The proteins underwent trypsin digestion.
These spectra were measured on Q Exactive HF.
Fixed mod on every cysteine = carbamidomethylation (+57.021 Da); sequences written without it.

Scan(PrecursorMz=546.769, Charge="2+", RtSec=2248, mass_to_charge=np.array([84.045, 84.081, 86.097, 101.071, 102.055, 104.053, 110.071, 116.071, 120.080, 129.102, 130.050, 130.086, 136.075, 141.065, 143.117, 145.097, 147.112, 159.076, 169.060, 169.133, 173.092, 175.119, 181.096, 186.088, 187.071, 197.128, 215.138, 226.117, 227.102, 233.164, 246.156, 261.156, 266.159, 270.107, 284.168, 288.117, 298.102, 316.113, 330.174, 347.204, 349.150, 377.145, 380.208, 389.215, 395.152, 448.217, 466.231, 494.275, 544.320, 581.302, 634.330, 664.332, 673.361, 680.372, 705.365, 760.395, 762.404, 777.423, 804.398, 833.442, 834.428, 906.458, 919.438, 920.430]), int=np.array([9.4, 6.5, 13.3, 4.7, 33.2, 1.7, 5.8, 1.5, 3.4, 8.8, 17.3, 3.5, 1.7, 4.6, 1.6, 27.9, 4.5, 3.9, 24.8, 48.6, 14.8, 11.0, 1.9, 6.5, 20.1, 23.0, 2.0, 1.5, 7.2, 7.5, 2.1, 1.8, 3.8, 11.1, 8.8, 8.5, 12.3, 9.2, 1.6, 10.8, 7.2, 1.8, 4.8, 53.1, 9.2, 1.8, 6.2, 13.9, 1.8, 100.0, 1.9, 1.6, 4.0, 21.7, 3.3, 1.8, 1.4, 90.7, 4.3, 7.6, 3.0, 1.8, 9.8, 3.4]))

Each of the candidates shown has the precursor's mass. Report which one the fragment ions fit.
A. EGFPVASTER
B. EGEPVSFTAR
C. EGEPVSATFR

Answer: B

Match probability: 0.99
Annotation: {"Imm-E-H2O": 84.045, "a1": 102.055, "Imm-F": 120.080, "TA-CO internal": 145.097, "a2": 159.076, "b2-H2O": 169.060, "PV-CO internal": 169.133, "TA internal": 173.092, "y1": 175.119, "b2": 187.071, "PV internal": 197.128, "EP internal": 227.102, "y2": 246.156, "a3": 288.117, "b3-H2O": 298.102, "b3": 316.113, "y3-NH3": 330.174, "y3": 347.204, "y7-H2O^2+": 380.208, "y7^2+": 389.215, "b4-H2O": 395.152, "y4": 494.275, "y5": 581.302, "y6": 680.372, "y7-NH3": 760.395, "y7": 777.423, "y8": 906.458}